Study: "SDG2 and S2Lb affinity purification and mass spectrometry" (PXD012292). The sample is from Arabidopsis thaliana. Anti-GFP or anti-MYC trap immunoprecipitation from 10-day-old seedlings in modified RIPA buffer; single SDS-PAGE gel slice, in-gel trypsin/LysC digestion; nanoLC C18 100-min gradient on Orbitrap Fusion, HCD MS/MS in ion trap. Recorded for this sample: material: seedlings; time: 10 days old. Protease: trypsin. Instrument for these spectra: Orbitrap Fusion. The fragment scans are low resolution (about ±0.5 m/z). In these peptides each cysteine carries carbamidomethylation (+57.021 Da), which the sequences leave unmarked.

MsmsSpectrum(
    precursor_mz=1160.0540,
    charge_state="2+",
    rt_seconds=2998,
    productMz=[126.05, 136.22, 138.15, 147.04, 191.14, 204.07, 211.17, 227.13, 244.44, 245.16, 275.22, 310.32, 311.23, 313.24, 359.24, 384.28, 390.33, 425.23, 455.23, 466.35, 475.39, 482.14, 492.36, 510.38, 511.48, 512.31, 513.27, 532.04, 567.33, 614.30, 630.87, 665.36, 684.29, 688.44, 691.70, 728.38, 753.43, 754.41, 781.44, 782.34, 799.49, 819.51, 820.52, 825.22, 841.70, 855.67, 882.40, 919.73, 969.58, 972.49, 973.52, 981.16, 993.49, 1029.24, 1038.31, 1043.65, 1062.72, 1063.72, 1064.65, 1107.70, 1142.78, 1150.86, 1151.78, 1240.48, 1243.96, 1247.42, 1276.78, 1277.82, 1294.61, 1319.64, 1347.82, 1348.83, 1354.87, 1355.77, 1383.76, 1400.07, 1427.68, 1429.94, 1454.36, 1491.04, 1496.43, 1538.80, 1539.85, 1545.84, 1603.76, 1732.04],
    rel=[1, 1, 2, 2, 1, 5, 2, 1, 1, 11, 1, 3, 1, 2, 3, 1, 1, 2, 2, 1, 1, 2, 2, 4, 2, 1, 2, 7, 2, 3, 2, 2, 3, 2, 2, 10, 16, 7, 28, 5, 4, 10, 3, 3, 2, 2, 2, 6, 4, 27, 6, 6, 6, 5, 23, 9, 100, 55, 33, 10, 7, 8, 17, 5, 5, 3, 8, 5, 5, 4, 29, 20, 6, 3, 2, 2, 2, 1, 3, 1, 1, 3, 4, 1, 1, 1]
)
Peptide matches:
  RMHGEAVPDLGLAPGTQETNPE, probability 0.90
Mods: none
Mass error: -1.1 ppm
Matched intensity: 36%
Residues the ladder does not order: R1-H3, E5-V7, P8-D9, L10-L12, P14-T19, P21-E22
Matched peaks:
* 245.16 = y2
* 359.24 = y3
* 425.23 = b3
* 482.14 = b4
* 665.36 = b6-NH3
* 753.43 = a7
* 781.44 = b7
* 782.34 = b7 isotope
* 972.49 = y9
* 973.52 = y9 isotope
* 981.16 = b19^2+
* 993.49 = b9
* 1038.31 = b20^2+
* 1043.65 = y10
* 1150.86 = prec-H2O^2+
* 1276.78 = b12
* 1277.82 = b12 isotope
* 1347.82 = b13
* 1348.83 = b13 isotope
* 1538.80 = y15